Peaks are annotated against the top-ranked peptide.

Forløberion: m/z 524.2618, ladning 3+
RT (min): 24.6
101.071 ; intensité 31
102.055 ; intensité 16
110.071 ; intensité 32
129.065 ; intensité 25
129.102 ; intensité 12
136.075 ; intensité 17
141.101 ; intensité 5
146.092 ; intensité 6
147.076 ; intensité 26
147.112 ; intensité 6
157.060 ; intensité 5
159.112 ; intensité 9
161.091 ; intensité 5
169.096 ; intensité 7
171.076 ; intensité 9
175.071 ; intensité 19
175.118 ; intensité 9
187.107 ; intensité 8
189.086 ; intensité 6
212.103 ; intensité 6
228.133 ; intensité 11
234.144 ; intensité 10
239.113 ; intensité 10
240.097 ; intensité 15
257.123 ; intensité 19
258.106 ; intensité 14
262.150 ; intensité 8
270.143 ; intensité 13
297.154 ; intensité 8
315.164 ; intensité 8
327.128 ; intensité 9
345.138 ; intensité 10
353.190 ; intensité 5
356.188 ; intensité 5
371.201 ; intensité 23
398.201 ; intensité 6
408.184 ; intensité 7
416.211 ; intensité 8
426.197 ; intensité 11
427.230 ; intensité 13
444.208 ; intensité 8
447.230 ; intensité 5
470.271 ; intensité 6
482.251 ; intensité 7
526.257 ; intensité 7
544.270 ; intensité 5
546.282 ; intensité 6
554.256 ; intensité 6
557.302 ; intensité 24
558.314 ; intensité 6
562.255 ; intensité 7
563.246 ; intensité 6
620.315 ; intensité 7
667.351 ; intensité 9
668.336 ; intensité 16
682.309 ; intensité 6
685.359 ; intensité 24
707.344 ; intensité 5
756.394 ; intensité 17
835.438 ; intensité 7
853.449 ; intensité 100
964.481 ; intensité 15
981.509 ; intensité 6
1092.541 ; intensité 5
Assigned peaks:
y1	147.11
y2	234.14
y3	371.20
y4	470.27
y5	557.30
y6	685.36
y7	756.39
y8	853.45
y8^2	427.23
y9	981.51
b2	175.07
y1-H2O	129.10
y3-H2O	353.19
y6-H2O	667.35
y6-NH3	668.34
y8-H2O	835.44
y9-NH3	964.48
y9-H2O^2	482.25
y10-NH3	1092.54
y10-H2O^2	546.28
b2-H2O	157.06
b3-H2O	258.11
b4-H2O	345.14
b5-H2O	444.21
a2	147.08
internal-PA-CO	141.10
internal-SV-CO	159.11
internal-ST-CO	161.09
internal-PA	169.10
internal-ST-H2O	171.08
internal-SV	187.11
internal-ST	189.09
internal-VQ	228.13
internal-QQ	257.12
internal-QPA	297.15
internal-SVQ	315.16
internal-VQQ	356.19
internal-TSVQ	416.21
internal-PAQSVH	620.32
imm Q	101.07
imm H	110.07
Top hit: SSTSVQQPAQSVHSK
Match confidence: very likely, 90%
Also possible: none
Mods: none | Precursor error: -7.1 ppm | Intensity explained: 73% | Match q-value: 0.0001 | Species: Vibrio cholerae | Neutral mass: 1569.764 Da | Residues the ladder does not order: T3-Q6

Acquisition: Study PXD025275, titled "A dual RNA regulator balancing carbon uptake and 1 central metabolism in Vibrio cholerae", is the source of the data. The sample is from Vibrio cholerae O1 biovar El Tor str. N16961. Conditions of this sample: material: cell lysate immunoprecipitate; genotype: wild type with SPA-tagged vcdP over-expression plasmid; treatment: anti-FLAG pull-down; medium: LB; time: mid-log phase. The digest was prepared with trypsin. Instrument = Q Exactive Plus; fragmentation = HCD.